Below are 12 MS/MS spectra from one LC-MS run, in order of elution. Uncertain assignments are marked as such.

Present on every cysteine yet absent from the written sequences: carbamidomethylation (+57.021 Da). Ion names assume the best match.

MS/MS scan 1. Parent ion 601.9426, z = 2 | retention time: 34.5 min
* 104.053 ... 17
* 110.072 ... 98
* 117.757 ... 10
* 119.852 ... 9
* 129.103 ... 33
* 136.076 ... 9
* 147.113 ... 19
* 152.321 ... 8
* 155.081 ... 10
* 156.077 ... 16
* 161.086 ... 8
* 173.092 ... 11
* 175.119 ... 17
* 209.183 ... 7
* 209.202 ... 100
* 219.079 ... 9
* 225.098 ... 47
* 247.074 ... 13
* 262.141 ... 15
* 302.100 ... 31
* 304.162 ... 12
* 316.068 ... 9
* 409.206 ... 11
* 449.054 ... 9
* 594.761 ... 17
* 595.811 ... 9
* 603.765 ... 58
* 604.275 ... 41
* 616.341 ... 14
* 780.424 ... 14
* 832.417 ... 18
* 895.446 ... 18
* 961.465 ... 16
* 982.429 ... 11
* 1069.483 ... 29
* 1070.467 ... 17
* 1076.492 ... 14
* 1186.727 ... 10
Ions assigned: no ion series assigned
Candidates: unknown

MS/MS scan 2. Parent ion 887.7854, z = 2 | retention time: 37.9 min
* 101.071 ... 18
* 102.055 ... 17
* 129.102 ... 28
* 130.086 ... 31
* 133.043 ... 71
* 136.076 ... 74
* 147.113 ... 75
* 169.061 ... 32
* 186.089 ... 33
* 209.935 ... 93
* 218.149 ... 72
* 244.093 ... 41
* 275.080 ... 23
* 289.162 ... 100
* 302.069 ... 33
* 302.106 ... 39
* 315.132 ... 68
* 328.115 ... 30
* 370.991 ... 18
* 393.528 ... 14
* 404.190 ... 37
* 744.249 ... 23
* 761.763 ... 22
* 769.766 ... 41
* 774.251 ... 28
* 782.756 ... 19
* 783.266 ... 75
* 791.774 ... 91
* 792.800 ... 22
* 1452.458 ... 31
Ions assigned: no ion series assigned
Candidates: unidentified

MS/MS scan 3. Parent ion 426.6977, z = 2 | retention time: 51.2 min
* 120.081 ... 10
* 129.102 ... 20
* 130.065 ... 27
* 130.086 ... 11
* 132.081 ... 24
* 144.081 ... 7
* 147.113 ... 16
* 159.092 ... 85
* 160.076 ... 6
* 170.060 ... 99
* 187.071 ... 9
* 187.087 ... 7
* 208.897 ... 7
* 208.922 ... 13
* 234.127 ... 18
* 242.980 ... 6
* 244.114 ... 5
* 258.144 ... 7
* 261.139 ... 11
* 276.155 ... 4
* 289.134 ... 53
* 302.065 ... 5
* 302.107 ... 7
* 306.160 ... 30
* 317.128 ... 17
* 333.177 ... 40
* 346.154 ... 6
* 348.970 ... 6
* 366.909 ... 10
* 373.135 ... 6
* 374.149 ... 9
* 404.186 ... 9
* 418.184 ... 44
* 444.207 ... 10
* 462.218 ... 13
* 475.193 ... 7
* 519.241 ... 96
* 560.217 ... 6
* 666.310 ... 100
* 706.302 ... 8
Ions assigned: 666.310 [y6] | 519.241 [y5] | 159.092 [immonium W] | 418.184 [precursor-17(2+)] | 333.177 [y3] | 306.160 [a2] | 129.102 [y1-18] | 147.113 [y1] | 462.218 [y4] | 130.086 [y1-17] | 444.207 [y4-18] | 120.081 [immonium F] | 187.071 [internal-GE] | 258.144 [y2-18] | 373.135 [internal-GEGE] | 276.155 [y2]
Candidates:
- WFGEGEK: 98%
Monoisotopic mass: 851.3814 Da
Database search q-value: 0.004
Stretches of unproven order: none

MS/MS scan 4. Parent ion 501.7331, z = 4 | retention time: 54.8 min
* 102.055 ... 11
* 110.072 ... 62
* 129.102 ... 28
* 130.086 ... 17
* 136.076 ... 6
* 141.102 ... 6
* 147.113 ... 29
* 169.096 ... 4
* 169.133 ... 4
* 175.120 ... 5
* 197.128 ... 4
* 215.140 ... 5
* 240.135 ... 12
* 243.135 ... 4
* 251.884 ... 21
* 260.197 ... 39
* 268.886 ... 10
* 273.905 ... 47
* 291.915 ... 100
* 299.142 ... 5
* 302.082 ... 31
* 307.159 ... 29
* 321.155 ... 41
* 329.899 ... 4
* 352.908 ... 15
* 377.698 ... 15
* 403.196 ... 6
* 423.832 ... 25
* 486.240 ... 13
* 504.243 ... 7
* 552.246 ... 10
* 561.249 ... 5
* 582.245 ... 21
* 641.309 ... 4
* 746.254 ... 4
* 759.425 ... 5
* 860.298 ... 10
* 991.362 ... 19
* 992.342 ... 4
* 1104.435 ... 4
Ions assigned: no ion series assigned
Candidates: unassigned

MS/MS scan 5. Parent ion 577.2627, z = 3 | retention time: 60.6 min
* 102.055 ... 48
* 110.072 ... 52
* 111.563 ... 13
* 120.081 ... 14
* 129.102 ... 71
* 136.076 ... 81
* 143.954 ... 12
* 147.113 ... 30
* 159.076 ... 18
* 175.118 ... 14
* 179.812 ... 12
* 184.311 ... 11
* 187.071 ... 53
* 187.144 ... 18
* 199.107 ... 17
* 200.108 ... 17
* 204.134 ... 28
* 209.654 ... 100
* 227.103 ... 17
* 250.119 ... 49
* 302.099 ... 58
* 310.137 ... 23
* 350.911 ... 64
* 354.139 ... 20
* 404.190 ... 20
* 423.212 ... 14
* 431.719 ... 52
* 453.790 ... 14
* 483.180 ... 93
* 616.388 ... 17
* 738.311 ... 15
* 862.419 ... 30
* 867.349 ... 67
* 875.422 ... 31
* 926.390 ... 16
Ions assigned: no ion series assigned
Candidates: no peptide assigned

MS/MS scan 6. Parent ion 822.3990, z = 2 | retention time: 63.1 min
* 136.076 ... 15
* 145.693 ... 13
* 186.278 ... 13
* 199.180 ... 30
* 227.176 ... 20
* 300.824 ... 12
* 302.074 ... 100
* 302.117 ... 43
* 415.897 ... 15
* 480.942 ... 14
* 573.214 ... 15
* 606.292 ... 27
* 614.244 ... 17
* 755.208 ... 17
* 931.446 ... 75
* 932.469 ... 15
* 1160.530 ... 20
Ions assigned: no ion series assigned
Candidates: no confident match

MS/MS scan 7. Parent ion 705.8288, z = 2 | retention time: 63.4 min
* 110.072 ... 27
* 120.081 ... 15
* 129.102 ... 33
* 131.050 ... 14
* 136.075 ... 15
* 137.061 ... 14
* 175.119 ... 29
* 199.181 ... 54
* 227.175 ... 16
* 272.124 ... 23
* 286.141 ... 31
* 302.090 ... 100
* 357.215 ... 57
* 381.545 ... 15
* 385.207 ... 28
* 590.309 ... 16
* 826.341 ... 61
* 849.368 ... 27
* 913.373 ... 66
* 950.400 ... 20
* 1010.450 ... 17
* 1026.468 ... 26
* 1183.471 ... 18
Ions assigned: 913.373 [y7] | 826.341 [y6] | 357.215 [a4] | 286.141 [b3] | 175.119 [y1] | 385.207 [b4] | 1026.468 [y8] | 272.124 [internal-DGV] | 136.075 [immonium Y]
Candidates:
- LDGVLSPYDM[+15.9949]ER: 90%
Monoisotopic mass: 1409.6497 Da
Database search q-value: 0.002
Stretches of unproven order: L1-G3, P7-E11

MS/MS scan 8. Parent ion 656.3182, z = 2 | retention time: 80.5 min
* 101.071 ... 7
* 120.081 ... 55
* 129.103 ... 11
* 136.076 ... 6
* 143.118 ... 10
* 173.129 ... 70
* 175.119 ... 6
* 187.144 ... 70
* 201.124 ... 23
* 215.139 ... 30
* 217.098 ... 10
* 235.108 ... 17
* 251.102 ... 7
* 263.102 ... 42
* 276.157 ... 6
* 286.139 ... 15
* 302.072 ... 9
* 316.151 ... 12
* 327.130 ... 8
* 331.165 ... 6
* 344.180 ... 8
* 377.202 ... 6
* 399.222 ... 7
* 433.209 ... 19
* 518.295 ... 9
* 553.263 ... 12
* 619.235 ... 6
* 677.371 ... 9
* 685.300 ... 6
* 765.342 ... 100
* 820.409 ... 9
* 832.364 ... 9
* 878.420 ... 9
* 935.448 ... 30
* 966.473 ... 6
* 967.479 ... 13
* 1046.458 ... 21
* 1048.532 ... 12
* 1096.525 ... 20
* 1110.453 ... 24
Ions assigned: no ion series assigned
Candidates: no confident match

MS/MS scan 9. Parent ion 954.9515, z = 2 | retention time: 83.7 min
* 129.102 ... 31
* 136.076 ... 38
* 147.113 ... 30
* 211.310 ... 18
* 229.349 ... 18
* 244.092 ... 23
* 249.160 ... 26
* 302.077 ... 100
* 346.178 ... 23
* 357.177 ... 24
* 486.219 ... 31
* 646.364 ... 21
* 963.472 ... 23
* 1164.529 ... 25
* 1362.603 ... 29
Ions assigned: 129.102 [y1-18] | 486.219 [b4] | 147.113 [y1] | 357.177 [b3] | 346.178 [internal-TLM] | 244.092 [b2]
Candidates:
- NELEMKGDEIETLMEK: 90%
Monoisotopic mass: 1907.8856 Da
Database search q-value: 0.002
Stretches of unproven order: N1-E2, M5-E15

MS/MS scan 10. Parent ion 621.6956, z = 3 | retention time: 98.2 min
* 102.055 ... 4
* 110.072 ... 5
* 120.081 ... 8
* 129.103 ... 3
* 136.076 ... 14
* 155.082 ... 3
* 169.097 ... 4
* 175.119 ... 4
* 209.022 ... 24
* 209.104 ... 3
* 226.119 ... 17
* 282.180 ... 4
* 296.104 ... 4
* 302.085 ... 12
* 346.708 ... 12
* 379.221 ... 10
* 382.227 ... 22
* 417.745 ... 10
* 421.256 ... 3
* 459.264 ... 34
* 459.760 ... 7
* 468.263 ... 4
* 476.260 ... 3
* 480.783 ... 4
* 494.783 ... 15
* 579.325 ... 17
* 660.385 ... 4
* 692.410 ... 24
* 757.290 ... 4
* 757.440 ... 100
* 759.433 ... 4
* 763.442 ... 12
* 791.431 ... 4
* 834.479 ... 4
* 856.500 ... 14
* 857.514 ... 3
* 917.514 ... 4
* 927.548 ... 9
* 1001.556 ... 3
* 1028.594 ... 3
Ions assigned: 757.440 [y7] | 459.264 [b10-18(2+)] | 692.410 [b7] | 382.227 [b8(2+)] | 579.325 [b6] | 494.783 [b11-18(2+)] | 856.500 [y8] | 763.442 [b8] | 346.708 [b7(2+)] | 379.221 [y7(2+)] | 417.745 [b9(2+)] | 927.548 [y9] | 110.072 [immonium H] | 834.479 [b9] | 175.119 [y1] | 660.385 [y6] | 282.180 [internal-PAL] | 917.514 [b10-18] | 169.097 [internal-PA] | 468.263 [b10(2+)] | 476.260 [y4] | 209.104 [b2] | 1028.594 [y10] | 421.256 [b4]
Candidates:
- HAIVSAIAATAVPALVMAR picked at isotope +1: 90%
Monoisotopic mass: 1861.0608 Da
Stretches of unproven order: H1-A2, I3-V4, S5-A6, A14-L15, V16-A18

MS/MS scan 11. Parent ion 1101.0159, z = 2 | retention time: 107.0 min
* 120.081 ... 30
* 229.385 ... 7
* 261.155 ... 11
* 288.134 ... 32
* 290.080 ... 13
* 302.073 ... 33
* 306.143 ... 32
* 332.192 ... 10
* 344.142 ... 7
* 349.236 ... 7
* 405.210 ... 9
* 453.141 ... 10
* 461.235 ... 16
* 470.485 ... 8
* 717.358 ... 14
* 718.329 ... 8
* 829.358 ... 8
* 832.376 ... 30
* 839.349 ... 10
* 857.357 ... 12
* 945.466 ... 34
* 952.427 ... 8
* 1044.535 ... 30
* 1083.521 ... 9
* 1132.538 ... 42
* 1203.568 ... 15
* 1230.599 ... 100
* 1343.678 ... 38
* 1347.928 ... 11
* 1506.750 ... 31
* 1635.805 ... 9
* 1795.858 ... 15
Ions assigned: no ion series assigned
Candidates: no peptide assigned

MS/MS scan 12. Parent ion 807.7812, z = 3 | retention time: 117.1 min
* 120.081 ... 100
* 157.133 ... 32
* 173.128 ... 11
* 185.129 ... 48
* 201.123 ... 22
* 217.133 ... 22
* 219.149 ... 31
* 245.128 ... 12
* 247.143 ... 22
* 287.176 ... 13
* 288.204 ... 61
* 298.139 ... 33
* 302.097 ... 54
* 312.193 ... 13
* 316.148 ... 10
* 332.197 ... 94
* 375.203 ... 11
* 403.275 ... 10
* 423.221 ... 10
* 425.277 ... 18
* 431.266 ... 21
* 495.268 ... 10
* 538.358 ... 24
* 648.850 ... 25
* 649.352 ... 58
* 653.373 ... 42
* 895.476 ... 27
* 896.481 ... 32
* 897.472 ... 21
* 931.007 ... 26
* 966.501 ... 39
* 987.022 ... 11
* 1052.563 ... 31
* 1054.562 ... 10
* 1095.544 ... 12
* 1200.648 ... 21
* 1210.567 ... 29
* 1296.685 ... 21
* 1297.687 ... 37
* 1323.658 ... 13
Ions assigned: no ion series assigned
Candidates: unidentified

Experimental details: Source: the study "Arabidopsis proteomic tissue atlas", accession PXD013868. Organism of origin: Arabidopsis thaliana. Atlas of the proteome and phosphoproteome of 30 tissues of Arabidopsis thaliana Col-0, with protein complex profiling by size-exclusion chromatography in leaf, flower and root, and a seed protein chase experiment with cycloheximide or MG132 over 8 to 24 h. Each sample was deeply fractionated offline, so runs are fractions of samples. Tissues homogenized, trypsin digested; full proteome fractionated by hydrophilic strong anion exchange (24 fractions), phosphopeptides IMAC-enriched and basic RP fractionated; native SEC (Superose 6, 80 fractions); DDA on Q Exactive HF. Recorded for this sample: strain: Columbia-0; genotype: wild type. Enzymatic digestion was performed using trypsin. The spectra come from Q Exactive HF, and fragmentation was by HCD.